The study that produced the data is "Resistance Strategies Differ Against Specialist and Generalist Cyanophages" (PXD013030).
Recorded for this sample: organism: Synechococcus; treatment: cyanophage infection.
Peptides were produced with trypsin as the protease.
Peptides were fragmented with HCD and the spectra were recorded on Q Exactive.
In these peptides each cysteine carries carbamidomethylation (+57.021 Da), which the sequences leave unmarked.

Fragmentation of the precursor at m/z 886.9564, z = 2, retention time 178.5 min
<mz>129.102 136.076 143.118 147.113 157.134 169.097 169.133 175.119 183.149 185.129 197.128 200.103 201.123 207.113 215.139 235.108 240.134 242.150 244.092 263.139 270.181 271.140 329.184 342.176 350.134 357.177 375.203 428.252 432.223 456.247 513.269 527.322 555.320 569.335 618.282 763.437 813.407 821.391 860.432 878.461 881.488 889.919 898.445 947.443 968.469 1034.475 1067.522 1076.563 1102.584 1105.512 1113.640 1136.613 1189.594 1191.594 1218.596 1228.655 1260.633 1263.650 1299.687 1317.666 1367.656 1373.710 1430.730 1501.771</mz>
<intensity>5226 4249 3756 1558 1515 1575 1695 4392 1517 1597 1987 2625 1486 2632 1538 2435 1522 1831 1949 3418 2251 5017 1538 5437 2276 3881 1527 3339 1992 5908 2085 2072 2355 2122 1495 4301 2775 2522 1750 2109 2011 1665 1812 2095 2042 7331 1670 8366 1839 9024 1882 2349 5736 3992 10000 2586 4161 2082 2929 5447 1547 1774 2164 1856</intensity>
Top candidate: VN(deam)AGLVLASSELADEGAR
Match probability: 85%
PTMs: deamidation on N2; Formula: C74H125N21O29; Monoisotopic mass: 1771.8952 Da; Precursor error: +1.7 ppm; Share of listed intensity explained: 32%; Backbone bonds with an ion: 8 of 17; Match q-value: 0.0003; Order taken from the database: V1-L5, S10-L12, A13-D14, E15-A17
Annotation:
- y1, 175.119
- internal AGL, 242.150
- internal N(deam)AG, 244.092
- internal GLV, 270.181
- internal N(deam)AGL, 357.177
- a5, 428.252
- y4, 432.223
- b5, 456.247
- y6, 618.282
- y9, 947.443
- y10, 1034.475
- y11, 1105.512
- y12, 1218.596
- y13, 1317.666